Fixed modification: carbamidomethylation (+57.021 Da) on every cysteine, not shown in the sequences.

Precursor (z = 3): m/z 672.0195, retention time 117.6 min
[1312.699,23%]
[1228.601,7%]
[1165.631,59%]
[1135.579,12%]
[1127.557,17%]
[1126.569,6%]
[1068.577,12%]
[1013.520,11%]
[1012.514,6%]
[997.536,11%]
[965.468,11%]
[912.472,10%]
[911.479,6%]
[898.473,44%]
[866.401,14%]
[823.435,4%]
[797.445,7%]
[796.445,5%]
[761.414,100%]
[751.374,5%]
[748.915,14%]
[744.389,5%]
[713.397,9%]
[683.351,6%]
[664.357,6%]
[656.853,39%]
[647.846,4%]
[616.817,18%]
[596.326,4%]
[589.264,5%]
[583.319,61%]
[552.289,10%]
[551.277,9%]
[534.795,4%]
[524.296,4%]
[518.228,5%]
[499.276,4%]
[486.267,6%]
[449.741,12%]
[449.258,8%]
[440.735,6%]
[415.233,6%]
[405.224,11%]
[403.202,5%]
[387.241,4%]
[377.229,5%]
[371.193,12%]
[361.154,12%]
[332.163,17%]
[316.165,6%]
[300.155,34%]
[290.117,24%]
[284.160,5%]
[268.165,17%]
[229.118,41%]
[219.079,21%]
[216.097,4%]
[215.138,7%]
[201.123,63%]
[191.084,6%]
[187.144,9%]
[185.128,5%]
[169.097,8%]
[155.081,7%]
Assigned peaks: y_7 at 761.414 | a_2 at 201.123 | y_11(2+) at 583.319 | y_11 at 1165.631 | y_8 at 898.473 | b_2 at 229.118 | y_12(2+) at 656.853 | b_3 at 300.155 | int AAM[Oxidation] at 290.117 | y_12 at 1312.699 | int AM[Oxidation] at 219.079 | int M[Oxidation]AI at 332.163 | int PAV at 268.165 | y_14(2+) at 748.915 | b_4 at 371.193 | int AAM[Oxidation]A at 361.154 | y_10 at 1068.577 | y_8(2+) at 449.741 | y_9 at 997.536 | int PAVH at 405.224 | y_13(2+) at 713.397 | y_5 at 551.277 | int LT-CO at 187.144 | int PA at 169.097 | int LT at 215.138 | int FPAV at 415.233 | y_8-H2O(2+) at 440.735 | y_6 at 664.357 | int FPA at 316.165 | int AM[Oxidation]-CO at 191.084 | b_6 at 589.264 | int IA at 185.128 | y_7-NH3 at 744.389 | int IAAM[Oxidation] at 403.202 | b_5 at 518.228 | y_10(2+) at 534.795 | y_9(2+) at 499.276 | y_12-H2O(2+) at 647.846
Suggested sequence: DIAAM[Oxidation]AIFPAVHPLTSTSR
Assignment confidence: 99%
Close rivals: none found
PTMs: oxidation on M5
Chemical formula: C89H144N24O27S
Monoisotopic mass: 2013.0353 Da
Error: +0.7 ppm
Protein: ATP synthase subunit beta (atpD, Q6MGM7)
Protein's organism: Bdellovibrio bacteriovorus
Neutral mass: 2013.037 Da

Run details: The sample: organism: Bdellovibrio bacteriovorus; material: cells; extract: whole cell extract; method: Q Exactive, HCD, 120 min gradient. The digestion used trypsin. MS/MS fragmentation: HCD.